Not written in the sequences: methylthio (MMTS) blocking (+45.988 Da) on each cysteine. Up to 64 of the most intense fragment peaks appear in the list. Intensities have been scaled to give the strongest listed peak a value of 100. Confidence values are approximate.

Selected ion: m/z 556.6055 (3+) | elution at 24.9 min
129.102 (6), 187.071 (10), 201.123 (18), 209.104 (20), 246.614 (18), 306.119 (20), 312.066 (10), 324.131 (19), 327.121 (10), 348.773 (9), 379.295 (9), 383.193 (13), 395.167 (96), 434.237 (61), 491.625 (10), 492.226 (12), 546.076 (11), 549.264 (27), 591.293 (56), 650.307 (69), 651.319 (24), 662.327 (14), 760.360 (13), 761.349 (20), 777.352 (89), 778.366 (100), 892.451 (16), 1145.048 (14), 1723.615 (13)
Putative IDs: {"HADAPVADLQTDATSR": "confident"}
Formula: C68H110N22O27
Theoretical neutral mass: 1666.7911 Da
Mass error: +2.2 ppm
Share of listed intensity explained: 80%
Cleavages seen: 11 of 15
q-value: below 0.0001
Source protein: Keratin-associated protein 19-2-like isoform X1 (LOC103514844, A0A1S4EIP7)
Species: Diaphorina citri
Precursor neutral mass: 1666.795 Da
Order not fixed by the main ion series: H1-A2, A13-R16
Peak annotations: 187.071 [internal-AD], 209.104 [b2], 246.614 [b5++], 306.119 [b3-H2O], 324.131 [b3], 383.193 [internal-DAPV], 395.167 [b4], 434.237 [y4], 549.264 [y5], 591.293 [b6], 650.307 [y6], 662.327 [b7], 760.360 [y7-H2O], 761.349 [y7-NH3], 777.352 [b8], 778.366 [y7]

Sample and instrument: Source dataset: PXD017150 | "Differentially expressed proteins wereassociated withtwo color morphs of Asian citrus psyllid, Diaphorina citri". Derived from Diaphorina citri. The digest was prepared with trypsin. The measurements were made on Q Exactive.